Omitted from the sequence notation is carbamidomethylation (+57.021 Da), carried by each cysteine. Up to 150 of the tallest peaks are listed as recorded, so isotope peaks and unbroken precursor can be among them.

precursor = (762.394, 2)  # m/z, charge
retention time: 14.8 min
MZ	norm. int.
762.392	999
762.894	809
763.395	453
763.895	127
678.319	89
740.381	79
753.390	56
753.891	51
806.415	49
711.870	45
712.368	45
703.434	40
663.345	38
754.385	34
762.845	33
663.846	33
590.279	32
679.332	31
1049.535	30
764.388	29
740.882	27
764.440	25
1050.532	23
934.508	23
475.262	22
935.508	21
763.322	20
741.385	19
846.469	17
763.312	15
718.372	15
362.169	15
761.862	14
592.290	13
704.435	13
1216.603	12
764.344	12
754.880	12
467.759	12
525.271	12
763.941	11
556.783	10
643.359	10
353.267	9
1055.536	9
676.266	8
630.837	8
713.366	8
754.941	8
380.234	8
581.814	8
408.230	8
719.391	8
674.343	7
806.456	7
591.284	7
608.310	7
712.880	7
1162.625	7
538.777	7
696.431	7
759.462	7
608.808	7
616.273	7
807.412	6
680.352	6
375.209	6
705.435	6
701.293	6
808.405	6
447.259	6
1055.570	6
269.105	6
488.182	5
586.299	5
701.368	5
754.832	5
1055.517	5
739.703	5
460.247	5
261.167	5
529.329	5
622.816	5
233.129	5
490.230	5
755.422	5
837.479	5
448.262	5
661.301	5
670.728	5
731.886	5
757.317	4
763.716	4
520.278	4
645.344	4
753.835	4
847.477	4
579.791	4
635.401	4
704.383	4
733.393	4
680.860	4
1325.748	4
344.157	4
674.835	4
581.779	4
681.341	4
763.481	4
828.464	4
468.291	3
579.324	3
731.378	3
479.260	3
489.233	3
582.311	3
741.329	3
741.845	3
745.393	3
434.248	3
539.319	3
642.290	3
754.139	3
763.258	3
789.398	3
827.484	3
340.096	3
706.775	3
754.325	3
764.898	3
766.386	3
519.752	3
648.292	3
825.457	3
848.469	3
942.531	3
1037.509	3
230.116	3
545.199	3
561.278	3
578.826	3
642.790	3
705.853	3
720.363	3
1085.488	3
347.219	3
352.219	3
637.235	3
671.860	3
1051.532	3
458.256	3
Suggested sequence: TPYLDKKPNYER, confident
Chemical formula: C69H106N18O21
Monoisotopic mass: 1522.7780 Da
Explained intensity: 62%
Bond coverage: 7 of 11
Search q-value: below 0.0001
Precursor neutral mass: 1522.773 Da
Stretches of unproven order: P8-R12
Assigned peaks:
ion	m/z
p 2+	762.392
p 2+ isotope	762.894
y5	678.319
p-H2O 2+	753.390
p-H2O 2+ isotope	753.891
y6	806.415
y11 2+	711.870
y11 2+ isotope	712.368
y10 2+	663.345
y10 2+ isotope	663.846
b5	590.279
y8	1049.535
y8 isotope	1050.532
y7	934.508
y7 isotope	935.508
b7	846.469
b6	718.372
b3	362.169
y7 2+	467.759
y8 2+	525.271
y9 2+	581.814
b5 isotope	591.284
y9	1162.625
y6 isotope	807.412
y5-NH3	661.301
b9-H2O 2+	520.278
b7 isotope	847.477
b3-H2O	344.157
b7-H2O	828.464
internal-KKPN	468.291
internal-PYLD	489.233
y9 2+ isotope	582.311
y8 2nd isotope	1051.532

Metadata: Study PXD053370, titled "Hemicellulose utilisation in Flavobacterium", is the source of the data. Material from Flavobacterium sp. F52 was analysed. Recorded for this sample: strain: DSM2064 (UW101); material: whole cells; medium: minimal A medium with glucose. Protease used: trypsin. Acquisition was done on Orbitrap Fusion.